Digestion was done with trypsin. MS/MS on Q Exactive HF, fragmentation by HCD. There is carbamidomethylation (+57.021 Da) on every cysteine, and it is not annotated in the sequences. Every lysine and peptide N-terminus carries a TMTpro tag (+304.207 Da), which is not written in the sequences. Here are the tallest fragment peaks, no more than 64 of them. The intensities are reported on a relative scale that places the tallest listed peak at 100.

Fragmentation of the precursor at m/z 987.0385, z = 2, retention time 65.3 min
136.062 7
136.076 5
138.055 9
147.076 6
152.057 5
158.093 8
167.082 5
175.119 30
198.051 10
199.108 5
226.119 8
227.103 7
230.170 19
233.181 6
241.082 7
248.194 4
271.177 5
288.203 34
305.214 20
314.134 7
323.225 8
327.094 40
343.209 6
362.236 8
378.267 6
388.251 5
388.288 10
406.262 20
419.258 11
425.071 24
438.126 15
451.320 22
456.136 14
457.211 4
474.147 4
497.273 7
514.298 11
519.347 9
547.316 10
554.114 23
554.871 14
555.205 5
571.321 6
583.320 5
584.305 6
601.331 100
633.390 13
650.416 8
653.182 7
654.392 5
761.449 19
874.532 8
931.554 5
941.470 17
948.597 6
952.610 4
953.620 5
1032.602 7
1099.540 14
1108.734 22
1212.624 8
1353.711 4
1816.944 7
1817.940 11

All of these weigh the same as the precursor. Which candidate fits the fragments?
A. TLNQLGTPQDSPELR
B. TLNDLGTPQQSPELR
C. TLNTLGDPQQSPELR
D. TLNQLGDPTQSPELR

A
Matched fragment ions of the b and y series: 14 for A, 7 for B, 7 for C and 12 for D.

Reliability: secure
Peak assignments:
y1-NH3: 158.093
y1: 175.119
int TP: 199.108
int PQ: 226.119
int PE: 227.103
y2-NH3: 271.177
y2: 288.203
tag ion: 305.214
int SPE: 314.134
a1: 378.267
b1: 406.262
y4-NH3: 497.273
y4: 514.298
b2: 519.347
y5-H2O: 583.320
y5-NH3: 584.305
y5: 601.331
b3: 633.390
b4: 761.449
b5: 874.532
b6: 931.554
y8: 941.470
b7: 1032.602
y10: 1099.540
y11: 1212.624